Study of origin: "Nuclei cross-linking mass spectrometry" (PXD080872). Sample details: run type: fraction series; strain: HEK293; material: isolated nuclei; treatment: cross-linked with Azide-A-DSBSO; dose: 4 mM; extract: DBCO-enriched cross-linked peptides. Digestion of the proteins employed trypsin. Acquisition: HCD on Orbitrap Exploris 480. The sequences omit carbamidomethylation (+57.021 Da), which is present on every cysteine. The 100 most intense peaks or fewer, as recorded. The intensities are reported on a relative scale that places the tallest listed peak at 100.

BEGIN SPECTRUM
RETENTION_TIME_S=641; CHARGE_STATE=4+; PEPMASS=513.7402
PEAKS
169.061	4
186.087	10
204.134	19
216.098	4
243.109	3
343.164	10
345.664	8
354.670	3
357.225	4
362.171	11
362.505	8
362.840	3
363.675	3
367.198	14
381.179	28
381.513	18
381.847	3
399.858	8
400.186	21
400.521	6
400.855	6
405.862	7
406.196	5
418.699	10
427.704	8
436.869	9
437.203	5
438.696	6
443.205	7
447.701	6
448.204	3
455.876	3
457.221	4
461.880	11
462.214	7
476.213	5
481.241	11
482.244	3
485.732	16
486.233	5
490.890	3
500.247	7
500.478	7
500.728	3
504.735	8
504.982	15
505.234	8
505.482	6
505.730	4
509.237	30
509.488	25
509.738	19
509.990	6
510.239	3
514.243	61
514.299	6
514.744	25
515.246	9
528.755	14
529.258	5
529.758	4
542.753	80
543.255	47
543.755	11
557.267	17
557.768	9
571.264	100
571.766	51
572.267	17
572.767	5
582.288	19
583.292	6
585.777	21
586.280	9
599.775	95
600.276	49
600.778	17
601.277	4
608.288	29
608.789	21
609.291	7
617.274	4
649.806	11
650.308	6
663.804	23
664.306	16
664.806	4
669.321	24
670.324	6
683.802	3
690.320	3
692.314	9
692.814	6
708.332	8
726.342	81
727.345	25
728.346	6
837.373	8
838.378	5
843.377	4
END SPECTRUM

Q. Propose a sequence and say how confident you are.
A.
  NRGNRGSGGGGGGGGQGSTNYGK, probability 99%

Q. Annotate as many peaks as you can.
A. y2 +GK = 204.134, y3 +Y = 367.198, y4 +N = 481.241, y5 +T = 582.288, y6 +S = 669.321, y7 +G = 726.342, y7++ = 363.675, y8++ +Q = 427.704, b10++ = 457.221, b11++ +G = 485.732, b12+++ +G = 343.164, b13++ +G = 542.753, b13+++ = 362.171, b14++ +G = 571.264, b14+++ = 381.179, b15++ +G = 599.775, b15+++ = 400.186, b16++ +Q = 663.804, b17++ +G = 692.314, b17+++ = 461.880, b18+++ +S = 490.890, b20++ +TN = 843.377, y7-H2O = 708.332, y7-H2O++ = 354.670, y8-NH3 = 837.373, y8-H2O++ = 418.699, y9-NH3++ = 447.701, y10-NH3++ = 476.213, b12-H2O++ = 505.234, b17-NH3++ = 683.802, p-H2O++++ = 509.237, p-NH3++++ = 509.488, internal GQ = 186.087, internal TN = 216.098, internal GGQ = 243.109, b13+++ isotope = 362.505, b13+++ 2nd isotope = 362.840, b14+++ isotope = 381.513, b14+++ 2nd isotope = 381.847, b15+++ isotope = 400.521, b15+++ 2nd isotope = 400.855, y9-NH3++ isotope = 448.204, b17+++ isotope = 462.214, y4 isotope = 482.244, b11++ isotope = 486.233, p-NH3++++ isotope = 509.738, p-NH3++++ 2nd isotope = 509.990, p-NH3++++ 3rd isotope = 510.239, b13++ isotope = 543.255, b13++ 2nd isotope = 543.755, b14++ isotope = 571.766, b14++ 2nd isotope = 572.267, b14++ 3rd isotope = 572.767, y5 isotope = 583.292, b15++ isotope = 600.276, b15++ 2nd isotope = 600.778, b15++ 3rd isotope = 601.277, b16++ isotope = 664.306, b16++ 2nd isotope = 664.806, y6 isotope = 670.324, b17++ isotope = 692.814, y7 isotope = 727.345, y7 2nd isotope = 728.346, y8-NH3 isotope = 838.378